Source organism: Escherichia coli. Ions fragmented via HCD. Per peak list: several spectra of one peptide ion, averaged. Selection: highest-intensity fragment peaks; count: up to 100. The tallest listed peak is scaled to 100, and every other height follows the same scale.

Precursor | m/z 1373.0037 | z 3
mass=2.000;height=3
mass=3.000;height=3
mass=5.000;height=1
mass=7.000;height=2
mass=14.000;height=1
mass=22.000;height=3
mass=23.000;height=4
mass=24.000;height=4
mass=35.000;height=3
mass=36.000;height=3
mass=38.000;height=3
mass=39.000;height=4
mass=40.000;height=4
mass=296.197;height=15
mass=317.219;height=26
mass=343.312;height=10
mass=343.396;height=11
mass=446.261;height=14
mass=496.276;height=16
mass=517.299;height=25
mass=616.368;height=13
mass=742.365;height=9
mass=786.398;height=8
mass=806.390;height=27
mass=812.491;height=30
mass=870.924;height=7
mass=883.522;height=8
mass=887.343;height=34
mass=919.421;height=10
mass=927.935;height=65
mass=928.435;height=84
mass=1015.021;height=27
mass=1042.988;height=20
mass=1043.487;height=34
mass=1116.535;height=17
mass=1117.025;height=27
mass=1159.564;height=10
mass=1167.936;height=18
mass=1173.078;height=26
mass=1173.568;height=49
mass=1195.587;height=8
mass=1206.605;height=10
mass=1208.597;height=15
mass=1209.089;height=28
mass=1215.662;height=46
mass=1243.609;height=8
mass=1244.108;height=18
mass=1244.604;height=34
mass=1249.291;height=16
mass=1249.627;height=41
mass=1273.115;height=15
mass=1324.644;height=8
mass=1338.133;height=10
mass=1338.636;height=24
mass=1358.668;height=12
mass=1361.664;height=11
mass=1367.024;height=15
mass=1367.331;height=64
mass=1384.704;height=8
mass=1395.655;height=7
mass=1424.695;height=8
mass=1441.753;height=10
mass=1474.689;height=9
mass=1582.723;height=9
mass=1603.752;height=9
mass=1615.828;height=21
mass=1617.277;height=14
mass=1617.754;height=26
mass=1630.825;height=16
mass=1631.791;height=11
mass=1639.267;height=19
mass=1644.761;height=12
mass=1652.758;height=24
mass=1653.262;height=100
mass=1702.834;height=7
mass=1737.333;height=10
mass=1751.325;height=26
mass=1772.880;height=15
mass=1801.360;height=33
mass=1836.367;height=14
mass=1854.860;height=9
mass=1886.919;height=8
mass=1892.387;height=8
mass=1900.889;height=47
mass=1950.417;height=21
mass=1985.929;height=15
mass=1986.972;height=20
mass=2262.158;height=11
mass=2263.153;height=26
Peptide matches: {"N(+0.98)AADEDRDALRAALEGADMVFIAAGMGGGTGTGAAPVVAEVAK": "99%"}
Formula: C173H282N50O62S2
Intensity explained: 60%
Source protein: Cell division protein FtsZ (ftsZ, P0A9A6)
Position in protein: 79-121
Organism: Escherichia coli
Residues whose order the peaks leave open: N1-L14, E15-A17, M19-V20, G29-T30, G31-A34, P36-V37
Peak identities:
| m/z | ion |
|---|---|
| 296.197 | internal-PVV |
| 317.219 | y3 |
| 446.261 | y4 |
| 496.276 | internal-PVVAE |
| 517.299 | y5 |
| 616.368 | y6 |
| 742.365 | b14++ |
| 806.390 | y19-H2O++ |
| 812.491 | y8 |
| 870.924 | b17++ |
| 883.522 | y9 |
| 919.421 | b18-H2O++ |
| 928.435 | b18++ |
| 1043.487 | b20++ |
| 1117.025 | b21++ |
| 1173.568 | b22++ |
| 1209.089 | b23++ |
| 1244.108 | y28-H2O++ |
| 1244.604 | b24++ |
| 1273.115 | b25++ |
| 1338.636 | b26++ |
| 1358.668 | b27-NH3++ |
| 1367.024 | prec-H2O+++ |
| 1367.331 | prec-NH3+++ |
| 1384.704 | y16 |
| 1395.655 | b28++ |
| 1424.695 | y17-NH3 |
| 1441.753 | y17 |
| 1474.689 | b30++ |
| 1617.754 | b34++ |
| 1644.761 | b35-NH3++ |
| 1652.758 | b16-NH3 |
| 1653.262 | b35++ |
| 1751.325 | b37++ |
| 1836.367 | b39++ |
| 1892.387 | b40-NH3++ |
| 1900.889 | b40++ |
| 1950.417 | b41++ |
| 1985.929 | b42++ |
| 2262.158 | y25 |
| 2263.153 | y25 iso1 |